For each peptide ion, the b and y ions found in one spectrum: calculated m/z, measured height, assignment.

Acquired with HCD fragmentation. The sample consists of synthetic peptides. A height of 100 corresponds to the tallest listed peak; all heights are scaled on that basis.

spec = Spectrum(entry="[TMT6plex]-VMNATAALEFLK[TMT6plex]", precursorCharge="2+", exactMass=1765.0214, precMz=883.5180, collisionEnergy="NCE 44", peak_mz=[329.239, 376.276, 460.279, 489.360, 574.322, 636.428, 645.359, 719.402, 746.407, 765.471, 817.444, 878.555, 888.481, 949.592, 1001.565, 1020.629, 1121.677, 1130.608, 1192.714, 1277.676, 1306.757, 1437.797], intensity=[100, 70, 53, 28, 68, 29, 42, 3, 49, 16, 50, 10, 52, 8, 17, 6, 4, 17, 2, 4, 3, 2], assignment=["b(1)+", "y(1)+", "b(2)+", "y(2)+", "b(3)+", "y(3)+", "b(4)+", "y(11)++", "b(5)+", "y(4)+", "b(6)+", "y(5)+", "b(7)+", "y(6)+", "b(8)+", "y(7)+", "y(8)+", "b(9)+", "y(9)+", "b(10)+", "y(10)+", "y(11)+"])

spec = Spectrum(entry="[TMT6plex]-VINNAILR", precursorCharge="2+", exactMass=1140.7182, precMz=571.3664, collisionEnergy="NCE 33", peak_mz=[175.119, 288.203, 329.239, 442.323, 556.366, 586.367, 670.409, 700.410, 741.446, 813.494, 854.530, 967.614], intensity=[100, 8, 82, 23, 10, 8, 40, 25, 86, 70, 86, 48], assignment=["y(1)+", "y(2)+", "b(1)+", "b(2)+", "b(3)+", "y(5)+", "b(4)+", "y(6)+", "b(5)+", "y(7)+", "b(6)+", "b(7)+"])

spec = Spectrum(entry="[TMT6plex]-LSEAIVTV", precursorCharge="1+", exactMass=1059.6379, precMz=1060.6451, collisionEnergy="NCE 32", peak_mz=[219.134, 343.254, 430.286, 559.329, 630.366, 743.450, 842.518, 943.566], intensity=[1, 20, 13, 43, 100, 95, 52, 14], assignment=["y(2)+", "b(1)+", "b(2)+", "b(3)+", "b(4)+", "b(5)+", "b(6)+", "b(7)+"])

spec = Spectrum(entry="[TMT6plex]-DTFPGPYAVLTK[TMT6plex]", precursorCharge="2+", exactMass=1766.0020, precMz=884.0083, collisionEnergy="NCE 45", peak_mz=[345.197, 376.276, 446.245, 477.323, 590.407, 593.313, 689.476, 690.366, 747.387, 760.513, 844.440, 923.576, 1007.504, 1020.629, 1077.651, 1078.541, 1174.703, 1177.609], intensity=[100, 42, 88, 41, 34, 49, 12, 5, 22, 10, 1, 2, 7, 4, 3, 6, 5, 2], assignment=["b(1)+", "y(1)+", "b(2)+", "y(2)+", "y(3)+", "b(3)+", "y(4)+", "b(4)+", "b(5)+", "y(5)+", "b(6)+", "y(6)+", "b(7)+", "y(7)+", "y(8)+", "b(8)+", "y(9)+", "b(9)+"])

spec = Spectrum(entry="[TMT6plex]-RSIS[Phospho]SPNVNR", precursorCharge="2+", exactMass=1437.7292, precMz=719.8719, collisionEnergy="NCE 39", peak_mz=[175.119, 289.162, 386.271, 388.230, 473.303, 502.273, 586.387, 599.326, 686.358], intensity=[100, 15, 48, 12, 11, 4, 13, 35, 39], assignment=["y(1)+", "y(2)+", "b(1)+", "y(3)+", "b(2)+", "y(4)+", "b(3)+", "y(5)+", "y(6)+"])